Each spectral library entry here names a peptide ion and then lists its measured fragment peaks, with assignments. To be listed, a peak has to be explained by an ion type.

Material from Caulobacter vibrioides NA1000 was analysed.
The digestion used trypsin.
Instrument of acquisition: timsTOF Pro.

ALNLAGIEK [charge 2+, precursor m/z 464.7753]
{744.422, 999} (y7)
{517.295, 367} (y5)
{446.259, 244} (y4)
{727.391, 209} (y7-NH3)
{299.170, 200} (b3)
{276.157, 190} (y2)
{630.378, 189} (y6)
{857.513, 43} (y8)
Probability correct: 0.99

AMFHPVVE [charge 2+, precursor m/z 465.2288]
{683.333, 999} (b6)
{487.211, 642} (b4)
{655.334, 347} (a6)
{584.259, 261} (b5)
{443.245, 211} (y4)
{727.365, 194} (y6)
{334.183, 185} (internal-HPV)
{782.409, 183} (b7)
{203.083, 165} (b2)
{247.126, 163} (y2)
{754.404, 134} (a7)
{459.215, 133} (a4)
{433.254, 89} (internal-HPVV)
{355.190, 77} (y6-H2O(2+))
Probability correct: 0.90